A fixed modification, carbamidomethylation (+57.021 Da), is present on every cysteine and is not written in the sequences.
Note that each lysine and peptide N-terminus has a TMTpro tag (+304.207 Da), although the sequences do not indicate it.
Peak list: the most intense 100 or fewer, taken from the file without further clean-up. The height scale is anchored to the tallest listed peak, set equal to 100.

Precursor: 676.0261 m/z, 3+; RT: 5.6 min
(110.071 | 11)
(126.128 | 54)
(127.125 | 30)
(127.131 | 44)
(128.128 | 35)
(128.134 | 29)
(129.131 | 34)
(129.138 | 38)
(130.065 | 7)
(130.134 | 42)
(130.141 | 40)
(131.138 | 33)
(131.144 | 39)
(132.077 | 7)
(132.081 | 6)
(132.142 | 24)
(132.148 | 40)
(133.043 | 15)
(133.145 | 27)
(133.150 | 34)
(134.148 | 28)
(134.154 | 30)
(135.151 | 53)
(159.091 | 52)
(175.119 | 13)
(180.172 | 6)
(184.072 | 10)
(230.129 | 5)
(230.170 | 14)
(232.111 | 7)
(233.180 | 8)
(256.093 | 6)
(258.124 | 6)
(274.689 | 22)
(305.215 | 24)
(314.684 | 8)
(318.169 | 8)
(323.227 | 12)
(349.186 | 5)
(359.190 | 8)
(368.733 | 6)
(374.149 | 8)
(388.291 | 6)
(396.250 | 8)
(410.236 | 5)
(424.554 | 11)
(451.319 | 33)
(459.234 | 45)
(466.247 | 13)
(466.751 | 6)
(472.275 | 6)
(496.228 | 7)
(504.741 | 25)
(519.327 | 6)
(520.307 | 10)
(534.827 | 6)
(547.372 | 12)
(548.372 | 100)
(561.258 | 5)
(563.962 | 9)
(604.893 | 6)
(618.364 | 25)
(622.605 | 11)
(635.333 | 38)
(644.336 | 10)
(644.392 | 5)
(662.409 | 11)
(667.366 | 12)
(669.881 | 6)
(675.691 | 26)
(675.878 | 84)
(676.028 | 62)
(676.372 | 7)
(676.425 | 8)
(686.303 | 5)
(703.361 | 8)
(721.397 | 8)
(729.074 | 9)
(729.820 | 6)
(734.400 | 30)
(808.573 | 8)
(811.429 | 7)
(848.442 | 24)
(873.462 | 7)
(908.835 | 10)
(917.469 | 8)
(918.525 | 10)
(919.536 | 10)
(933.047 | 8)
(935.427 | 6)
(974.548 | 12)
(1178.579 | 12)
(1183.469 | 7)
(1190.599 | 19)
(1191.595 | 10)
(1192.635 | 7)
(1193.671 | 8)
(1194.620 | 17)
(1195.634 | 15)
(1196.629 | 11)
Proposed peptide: SQDVNCVAWNPK
Reliability: 0.99
Lower-ranked matches: none found
Mods: only the fixed ones | Elemental formula: C76[13C]14H142N20[15N]4O26S | Calculated mass: 2025.0599 Da | Protein: Probable cytosolic iron-sulfur protein assembly protein CIAO1 (CIAO1, O76071) | Organism: Homo sapiens | Order not shown by the fragments: S1-Q2, C6-A8
Peak assignments:
548.372 → y(2)
676.028 → parent^3
126.128 → tag reporter
135.151 → tag reporter
159.091 → imm(W)
127.131 → tag reporter
130.134 → tag reporter
130.141 → tag reporter
132.148 → tag reporter
131.144 → tag reporter
129.138 → tag reporter
635.333 → b(3)
128.128 → tag reporter
133.150 → tag reporter
129.131 → tag reporter
451.319 → y(1)
131.138 → tag reporter
127.125 → tag reporter
134.154 → tag reporter
734.400 → b(4)
128.134 → tag reporter
134.148 → tag reporter
133.145 → tag reporter
848.442 → b(5)
305.215 → cleaved tag
132.142 → tag reporter
274.689 → y(2)^2
133.043 → imm(C(cam))
1178.579 → b(8)
662.409 → y(3)
520.307 → b(2)
374.149 → internal VNC

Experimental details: Derived from Homo sapiens. Sample details: run type: fraction series; material: spinal cord tissue; extract: high-pH reversed-phase peptide fraction; fraction: 86. The peptides come from proteins digested with trypsin. Tandem mass spectra were obtained on Orbitrap Astral by means of HCD fragmentation.